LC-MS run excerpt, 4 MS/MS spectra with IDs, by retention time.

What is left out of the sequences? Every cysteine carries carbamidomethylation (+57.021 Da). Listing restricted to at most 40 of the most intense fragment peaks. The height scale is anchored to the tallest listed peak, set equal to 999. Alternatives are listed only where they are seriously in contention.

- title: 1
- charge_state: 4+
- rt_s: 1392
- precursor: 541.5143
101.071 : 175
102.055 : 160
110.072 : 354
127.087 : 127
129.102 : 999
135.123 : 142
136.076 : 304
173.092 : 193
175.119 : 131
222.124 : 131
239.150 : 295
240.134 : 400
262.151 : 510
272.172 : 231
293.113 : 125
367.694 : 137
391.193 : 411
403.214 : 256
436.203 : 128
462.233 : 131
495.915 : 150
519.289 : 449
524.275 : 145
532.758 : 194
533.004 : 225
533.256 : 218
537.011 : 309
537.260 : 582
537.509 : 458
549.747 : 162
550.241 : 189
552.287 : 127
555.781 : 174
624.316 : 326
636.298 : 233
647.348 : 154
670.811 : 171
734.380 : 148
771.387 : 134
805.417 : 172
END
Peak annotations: a1+ = 101.071 | E immonium = 102.055 | H immonium = 110.072 | Y immonium = 136.076 | y1+ = 175.119 | b2-H2O+ = 239.150 | b2-NH3+ = 240.134 | y2+ = 262.151 | internal YE = 293.113 | y6++ = 367.694 | y3+ = 391.193 | y7++ = 403.214 | y12+++ = 462.233 | y13+++ = 495.915 | y4+ = 519.289 | y9++ = 524.275 | parent-H2O++++ = 537.011 | parent-NH3++++ = 537.260 | parent-NH3++++ iso1 = 537.509 | b9-H2O++ = 549.747 | b9-NH3++ = 550.241 | y11++ = 624.316 | y16+++ = 636.298 | y5+ = 647.348 | b11-H2O++ = 670.811 | y6+ = 734.380 | y7+ = 805.417
Likeliest peptide: QKYEETHAELEASQKESR
Confidence: very strong, 99%
Source protein: Myosin-1 (Myh1, Q5SX40)

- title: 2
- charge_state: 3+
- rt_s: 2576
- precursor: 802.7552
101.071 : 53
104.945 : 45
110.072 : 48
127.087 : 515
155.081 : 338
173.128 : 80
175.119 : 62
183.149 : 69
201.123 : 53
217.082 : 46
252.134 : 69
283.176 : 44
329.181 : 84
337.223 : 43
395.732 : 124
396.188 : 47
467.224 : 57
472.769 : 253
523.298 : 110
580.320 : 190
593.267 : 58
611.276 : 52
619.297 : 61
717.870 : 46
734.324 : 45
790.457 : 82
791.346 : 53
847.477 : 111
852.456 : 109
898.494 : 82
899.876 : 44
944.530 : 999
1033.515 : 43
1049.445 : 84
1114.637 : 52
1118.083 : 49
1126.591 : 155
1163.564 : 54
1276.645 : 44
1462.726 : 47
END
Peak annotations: a2+ = 127.087 | b2+ = 155.081 | y1+ = 175.119 | b3+ = 252.134 | internal PGK = 283.176 | y8++ = 395.732 | b5+ = 396.188 | b6+ = 467.224 | y10++ = 472.769 | y5+ = 523.298 | y6+ = 580.320 | b8-H2O+ = 593.267 | b8+ = 611.276 | y8+ = 790.457 | y9+ = 847.477 | y19++ = 898.494 | y10+ = 944.530 | y12+ = 1114.637 | y25-NH3++ = 1118.083 | y25++ = 1126.591 | b17+ = 1462.726
Likeliest peptide: GPPGSAGSPGKDGLNGLPGPIGPPGPR
Confidence: strong, 90%
Source protein: Collagen alpha-1(I) chain (Col1a1, P11087)

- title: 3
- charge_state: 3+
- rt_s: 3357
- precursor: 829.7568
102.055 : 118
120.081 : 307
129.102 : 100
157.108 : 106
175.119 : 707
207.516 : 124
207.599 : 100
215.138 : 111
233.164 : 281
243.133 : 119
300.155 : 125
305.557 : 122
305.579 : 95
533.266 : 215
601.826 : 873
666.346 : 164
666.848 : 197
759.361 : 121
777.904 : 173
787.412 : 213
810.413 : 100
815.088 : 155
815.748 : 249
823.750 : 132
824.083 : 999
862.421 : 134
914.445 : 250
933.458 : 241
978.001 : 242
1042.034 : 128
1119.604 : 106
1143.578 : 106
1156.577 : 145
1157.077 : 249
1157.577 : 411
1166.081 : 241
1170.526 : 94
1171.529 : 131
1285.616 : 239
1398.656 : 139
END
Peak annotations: E immonium = 102.055 | y1-H2O+ = 157.108 | y1+ = 175.119 | internal EI-CO = 215.138 | internal EI = 243.133 | y4+ = 533.266 | y10++ = 601.826 | y11++ = 666.346 | y11++ iso1 = 666.848 | b13++ = 777.904 | y13++ = 787.412 | parent-H2O+++ = 823.750 | parent-NH3+++ = 824.083 | y7+ = 862.421 | b8+ = 914.445 | y8+ = 933.458 | b17++ = 978.001 | b18++ = 1042.034 | b10+ = 1156.577 | b20++ = 1157.077 | y20-NH3++ = 1157.577 | y20++ = 1166.081 | b11+ = 1285.616
Likeliest peptide: RANLMQAEIEELRASLEQTER
Confidence: strong, 90%
Source protein: Myosin-4 (Myh4, Q5SX39)

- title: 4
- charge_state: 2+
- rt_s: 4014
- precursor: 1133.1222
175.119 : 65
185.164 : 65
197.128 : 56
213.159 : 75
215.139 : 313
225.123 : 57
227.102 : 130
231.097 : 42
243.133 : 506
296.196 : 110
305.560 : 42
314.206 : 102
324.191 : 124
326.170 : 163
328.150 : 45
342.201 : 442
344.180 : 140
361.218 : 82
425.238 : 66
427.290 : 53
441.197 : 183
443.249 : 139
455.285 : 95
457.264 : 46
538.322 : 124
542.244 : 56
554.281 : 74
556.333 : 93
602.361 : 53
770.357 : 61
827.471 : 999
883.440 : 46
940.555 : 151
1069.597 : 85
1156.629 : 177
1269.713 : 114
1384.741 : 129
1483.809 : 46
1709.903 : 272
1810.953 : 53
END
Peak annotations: y1+ = 175.119 | internal LV-CO = 185.164 | internal LV = 213.159 | a2+ = 215.139 | b2-H2O+ = 225.123 | internal PE = 227.102 | b2+ = 243.133 | a3+ = 314.206 | b3-H2O+ = 324.191 | internal PEV = 326.170 | internal TPE = 328.150 | b3+ = 342.201 | y3+ = 361.218 | a4+ = 427.290 | internal PEVD = 441.197 | internal LSEI = 443.249 | b4+ = 455.285 | b5-H2O+ = 538.322 | internal PEVDL = 554.281 | b5+ = 556.333 | y5+ = 602.361 | y8+ = 827.471 | y9+ = 940.555 | y10+ = 1069.597 | y11+ = 1156.629 | y12+ = 1269.713 | y13+ = 1384.741 | y14+ = 1483.809 | y16+ = 1709.903 | y17+ = 1810.953
Likeliest peptide: ELVITPEVDLSEIPGAQISVR
Confidence: very strong, 99%
Source protein: Titin (Ttn, A2ASS6)

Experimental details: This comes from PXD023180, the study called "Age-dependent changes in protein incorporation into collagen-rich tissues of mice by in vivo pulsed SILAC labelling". The sample was taken from Mus musculus. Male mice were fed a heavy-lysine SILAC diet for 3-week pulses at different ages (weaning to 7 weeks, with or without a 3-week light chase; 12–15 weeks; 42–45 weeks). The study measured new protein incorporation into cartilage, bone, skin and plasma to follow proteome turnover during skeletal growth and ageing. Sample details: treatment: pulsed SILAC heavy lysine diet. Peptides were generated by digestion with trypsin. Fragmented by HCD.